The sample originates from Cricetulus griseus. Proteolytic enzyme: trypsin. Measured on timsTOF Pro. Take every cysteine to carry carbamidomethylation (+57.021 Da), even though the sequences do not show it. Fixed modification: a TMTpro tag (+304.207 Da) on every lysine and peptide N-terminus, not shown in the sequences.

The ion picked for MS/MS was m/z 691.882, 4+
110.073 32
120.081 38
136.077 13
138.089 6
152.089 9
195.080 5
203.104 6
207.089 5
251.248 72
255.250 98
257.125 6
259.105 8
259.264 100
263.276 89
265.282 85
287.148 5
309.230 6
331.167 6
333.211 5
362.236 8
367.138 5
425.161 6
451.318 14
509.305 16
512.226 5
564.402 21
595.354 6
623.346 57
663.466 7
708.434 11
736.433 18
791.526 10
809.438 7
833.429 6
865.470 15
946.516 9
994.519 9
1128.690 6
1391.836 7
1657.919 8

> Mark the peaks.
451.32	y(1) +K
564.40	y(2) +L
663.47	y(3) +V
791.53	y(4) +Q
1128.69	y(7) +HSI
1657.92	y(12)
362.24	b(1) +G
509.31	b(2) +F
623.35	b(3) +N
736.43	b(4) +L
865.47	b(5) +E
994.52	b(6) +E
595.35	a(3)
708.43	a(4)
110.07	Imm-H
120.08	Imm-F

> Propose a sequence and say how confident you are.
GFNLEELETNNAHSIQVLK (secure, 99%)